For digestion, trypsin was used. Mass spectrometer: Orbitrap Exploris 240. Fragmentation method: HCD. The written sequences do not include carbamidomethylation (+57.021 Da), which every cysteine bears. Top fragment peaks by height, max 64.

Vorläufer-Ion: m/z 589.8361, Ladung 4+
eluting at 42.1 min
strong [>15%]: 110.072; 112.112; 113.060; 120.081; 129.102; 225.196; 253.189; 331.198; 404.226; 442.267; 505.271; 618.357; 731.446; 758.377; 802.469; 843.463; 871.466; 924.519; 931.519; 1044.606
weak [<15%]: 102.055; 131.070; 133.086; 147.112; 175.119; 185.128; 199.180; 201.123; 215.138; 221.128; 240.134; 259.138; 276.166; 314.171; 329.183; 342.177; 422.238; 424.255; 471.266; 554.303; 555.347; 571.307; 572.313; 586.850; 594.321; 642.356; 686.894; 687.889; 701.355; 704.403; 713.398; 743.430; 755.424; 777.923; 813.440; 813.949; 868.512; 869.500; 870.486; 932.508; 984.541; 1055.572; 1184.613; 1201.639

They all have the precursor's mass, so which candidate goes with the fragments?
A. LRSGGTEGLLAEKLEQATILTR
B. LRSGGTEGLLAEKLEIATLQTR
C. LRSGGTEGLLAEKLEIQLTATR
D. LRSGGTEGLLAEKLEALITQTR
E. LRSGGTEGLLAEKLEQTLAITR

Candidate D. b and y ions with a match: 18 for A, 20 for B, 18 for C, 23 for D and 18 for E.

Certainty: firm, 99%
Fragment ions: 102.055 (E immonium), 175.119 (y1), 185.128 (internal-LA), 215.138 (internal-IT), 259.138 (y2-NH3), 276.166 (y2), 314.171 (internal-LAE), 329.183 (internal-AEK), 342.177 (b7-H2O++), 404.226 (y3), 442.267 (internal-LAEK), 471.266 (b5), 505.271 (y4), 554.303 (b6-H2O), 572.313 (b6), 586.850 (y10++), 618.357 (y5), 686.894 (y12++), 701.355 (b7), 704.403 (b14-H2O++), 713.398 (b14++), 731.446 (y6), 743.430 (y13++), 758.377 (b8), 777.923 (b15++), 802.469 (y7), 813.440 (b16++), 813.949 (b16++ 13C), 843.463 (a9), 871.466 (b9), 931.519 (y8), 984.541 (b10), 1044.606 (y9), 1055.572 (b11), 1184.613 (b12)